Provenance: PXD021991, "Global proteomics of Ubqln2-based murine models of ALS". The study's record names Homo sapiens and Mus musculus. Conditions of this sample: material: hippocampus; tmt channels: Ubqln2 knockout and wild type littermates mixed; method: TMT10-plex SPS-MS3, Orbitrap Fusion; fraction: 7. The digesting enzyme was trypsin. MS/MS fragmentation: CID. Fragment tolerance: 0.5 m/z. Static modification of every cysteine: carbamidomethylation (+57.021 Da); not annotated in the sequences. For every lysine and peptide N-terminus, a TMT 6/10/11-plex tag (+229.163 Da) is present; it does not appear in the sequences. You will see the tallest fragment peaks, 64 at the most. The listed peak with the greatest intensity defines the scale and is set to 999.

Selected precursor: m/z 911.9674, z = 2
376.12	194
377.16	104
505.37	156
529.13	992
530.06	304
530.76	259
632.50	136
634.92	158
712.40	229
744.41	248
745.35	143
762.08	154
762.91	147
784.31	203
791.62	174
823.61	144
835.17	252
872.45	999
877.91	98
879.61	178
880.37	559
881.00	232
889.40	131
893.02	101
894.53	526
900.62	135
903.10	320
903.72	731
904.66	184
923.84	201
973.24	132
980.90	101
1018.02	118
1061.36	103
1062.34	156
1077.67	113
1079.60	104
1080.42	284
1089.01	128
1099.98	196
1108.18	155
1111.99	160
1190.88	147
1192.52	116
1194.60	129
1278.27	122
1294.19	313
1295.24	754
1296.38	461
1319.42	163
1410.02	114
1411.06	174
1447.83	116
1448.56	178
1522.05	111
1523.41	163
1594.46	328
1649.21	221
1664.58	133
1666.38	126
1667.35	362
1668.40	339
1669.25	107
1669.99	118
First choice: AIDTNGMEEQEK, 99%
Modified residues: only the fixed ones
Chemical formula: C70[13C]8H129N17[15N]2O28S
Calculated monoisotopic mass: 1821.9184 Da
From protein: Protein EFR3 homolog A (Efr3a, Q8BG67)
Position in protein: 732-743
Species: Mus musculus
Ions assigned: 376.12 y1, 505.37 y2, 529.13 b3, 530.06 b3+i, 744.41 b5, 745.35 b5+i, 762.08 y4 or y11²⁺, 784.31 b6-NH3, 903.10 prec-H2O²⁺, 903.72 prec-NH3²⁺, 1061.36 b8, 1062.34 y7-NH3, 1079.60 y7, 1294.19 y9